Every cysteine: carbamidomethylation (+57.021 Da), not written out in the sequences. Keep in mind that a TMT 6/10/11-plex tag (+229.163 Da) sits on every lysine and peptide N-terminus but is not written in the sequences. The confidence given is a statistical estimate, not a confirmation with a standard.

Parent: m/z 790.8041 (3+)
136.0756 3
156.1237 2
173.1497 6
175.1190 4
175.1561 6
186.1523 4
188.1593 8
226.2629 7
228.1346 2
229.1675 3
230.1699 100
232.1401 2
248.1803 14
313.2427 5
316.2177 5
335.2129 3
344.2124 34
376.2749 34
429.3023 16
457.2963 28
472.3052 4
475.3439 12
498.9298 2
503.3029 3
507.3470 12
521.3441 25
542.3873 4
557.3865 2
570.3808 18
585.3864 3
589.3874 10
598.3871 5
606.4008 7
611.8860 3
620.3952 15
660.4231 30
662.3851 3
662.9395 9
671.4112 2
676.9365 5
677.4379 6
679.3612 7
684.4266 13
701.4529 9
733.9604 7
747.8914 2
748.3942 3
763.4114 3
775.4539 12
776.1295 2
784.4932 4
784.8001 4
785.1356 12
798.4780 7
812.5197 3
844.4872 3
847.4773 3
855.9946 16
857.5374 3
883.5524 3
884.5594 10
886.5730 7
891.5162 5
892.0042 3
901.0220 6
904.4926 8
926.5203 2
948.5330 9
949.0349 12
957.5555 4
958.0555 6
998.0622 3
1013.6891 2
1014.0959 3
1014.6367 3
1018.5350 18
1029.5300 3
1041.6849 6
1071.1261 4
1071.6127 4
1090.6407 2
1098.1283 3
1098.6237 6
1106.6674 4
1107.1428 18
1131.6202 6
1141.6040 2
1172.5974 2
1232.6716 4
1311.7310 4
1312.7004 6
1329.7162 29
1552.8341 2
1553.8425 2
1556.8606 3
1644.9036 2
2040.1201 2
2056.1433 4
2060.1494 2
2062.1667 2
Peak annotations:
y1	376.2749
y2	475.3439
y3	589.3874
y4	660.4231
y5	775.4539
y6	904.4926
y7	1018.5350
y8	1131.6202
y9	1232.6716
y10	1329.7162
y12^2+	901.0220
y13^2+	957.5555
y14^2+	1014.0959
b1	344.2124
b2	457.2963
b3	570.3808
b4	684.4266
b5	1041.6849
b5^2+	521.3441
b7^2+	620.3952
b8^2+	676.9365
b9^2+	733.9604
b10^2+	798.4780
b11^2+	855.9946
b12^2+	891.5162
b13^2+	948.5330
b14^2+	998.0622
y10-NH3	1312.7004
y12-H2O^2+	892.0042
y13-NH3^2+	949.0349
b7-NH3^2+	611.8860
b11-NH3^2+	847.4773
a1	316.2177
a2	429.3023
a3	542.3873
a5	1013.6891
parent-H2O^3+	784.8001
parent-NH3^3+	785.1356
IN internal	228.1346
NK internal	472.3052
cleaved tag	230.1699
b8^2+ M+1	677.4379
y13^2+ M+1	958.0555
Plausible peptides: {"NIINKPTINEDANVK": "99%"}
Elemental formula: C96[13C]12H183N24[15N]3O31
Matched intensity: 69%
Bonds covered: 14 of 14
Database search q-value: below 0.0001
From protein: Kinesin-like protein KIF16B (KIF16B, Q96L93)
Position in protein: 357-371
Organism: Homo sapiens
Residues whose order the peaks leave open: none

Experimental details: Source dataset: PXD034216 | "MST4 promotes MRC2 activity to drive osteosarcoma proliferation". The biological material was derived from Homo sapiens. The sample: strain: SaOS-2; material: osteosarcoma cells; tmt mix: MST4 overexpression and empty vector control, three replicates each. The peptides result from digestion with trypsin. These are HCD spectra acquired on Orbitrap Fusion.